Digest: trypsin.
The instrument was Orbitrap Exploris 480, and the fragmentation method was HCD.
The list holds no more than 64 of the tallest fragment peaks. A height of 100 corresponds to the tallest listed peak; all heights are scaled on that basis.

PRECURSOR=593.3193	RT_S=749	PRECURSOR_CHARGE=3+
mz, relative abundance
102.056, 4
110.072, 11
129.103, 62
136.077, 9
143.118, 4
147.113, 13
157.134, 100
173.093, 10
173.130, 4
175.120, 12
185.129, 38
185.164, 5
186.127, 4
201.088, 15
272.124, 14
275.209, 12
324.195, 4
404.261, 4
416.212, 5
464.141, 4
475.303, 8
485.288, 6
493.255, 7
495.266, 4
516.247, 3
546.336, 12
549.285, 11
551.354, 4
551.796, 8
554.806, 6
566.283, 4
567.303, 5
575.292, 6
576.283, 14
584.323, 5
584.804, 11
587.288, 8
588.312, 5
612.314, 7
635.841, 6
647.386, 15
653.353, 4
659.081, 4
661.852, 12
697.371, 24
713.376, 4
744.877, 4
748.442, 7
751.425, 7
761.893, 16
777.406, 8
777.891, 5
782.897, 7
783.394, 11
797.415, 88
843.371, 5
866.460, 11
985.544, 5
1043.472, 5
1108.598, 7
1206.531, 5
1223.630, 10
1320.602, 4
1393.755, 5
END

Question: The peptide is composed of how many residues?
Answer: It has 16 residues.

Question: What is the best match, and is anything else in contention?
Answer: AIAEAVDNKDAEYIKK, probability 99%

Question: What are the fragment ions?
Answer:
102.056,imm(E)
129.103,y1-H2O
136.077,imm(Y)
147.113,y1
157.134,a2
173.093,int AE-CO
185.129,b2
201.088,int AE
272.124,int AEA
275.209,y2
551.354,y4
554.806,y9 2+
612.314,y10 2+
661.852,y11 2+
697.371,y12 2+
751.425,y6
761.893,y13 2+
797.415,y14 2+
866.460,y7
1108.598,y9
1223.630,y10
1393.755,y12

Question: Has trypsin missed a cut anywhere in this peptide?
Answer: Cleavage was missed after K9 and K15, for a total of 2.